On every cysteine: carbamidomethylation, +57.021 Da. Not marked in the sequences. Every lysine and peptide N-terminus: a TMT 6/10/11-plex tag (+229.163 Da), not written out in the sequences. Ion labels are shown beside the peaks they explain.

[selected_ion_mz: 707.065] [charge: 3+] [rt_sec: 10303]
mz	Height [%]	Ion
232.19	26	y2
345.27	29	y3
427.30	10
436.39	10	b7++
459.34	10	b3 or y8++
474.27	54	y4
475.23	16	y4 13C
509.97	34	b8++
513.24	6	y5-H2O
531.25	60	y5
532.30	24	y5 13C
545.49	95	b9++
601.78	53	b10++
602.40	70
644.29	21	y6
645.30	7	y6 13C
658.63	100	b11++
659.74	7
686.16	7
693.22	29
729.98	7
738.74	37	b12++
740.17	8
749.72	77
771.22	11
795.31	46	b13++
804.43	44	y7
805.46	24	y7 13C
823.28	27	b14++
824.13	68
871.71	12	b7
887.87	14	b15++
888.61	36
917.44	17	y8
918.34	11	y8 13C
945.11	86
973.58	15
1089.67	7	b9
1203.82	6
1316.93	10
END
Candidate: ASAPTTLFALLCLGEIGR, 0.99
PTMs: only the fixed ones | Formula: C92[13C]4H160N23[15N]O27S | Calculated mass: 2118.1710 Da | Explained intensity: 64% | Bonds covered: 10 of 17 | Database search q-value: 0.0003 | From protein: Cullin-associated NEDD8-dissociated protein 1 (PAPYR_1660, A0ABQ8UUC3) | Residues: 894-911 | Measured neutral mass: 2118.173 Da | Residues whose order the peaks leave open: A1-L7, G17-R18

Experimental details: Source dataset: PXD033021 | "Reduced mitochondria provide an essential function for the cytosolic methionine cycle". The analysed material came from Paratrimastix pyriformis. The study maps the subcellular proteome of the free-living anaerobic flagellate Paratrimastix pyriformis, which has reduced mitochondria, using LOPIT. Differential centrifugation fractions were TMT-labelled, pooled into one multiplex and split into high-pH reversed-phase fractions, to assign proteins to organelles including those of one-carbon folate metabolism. The proteins had been digested by trypsin. Acquired on Orbitrap Fusion with CID. Fragment tolerance: 0.5 m/z.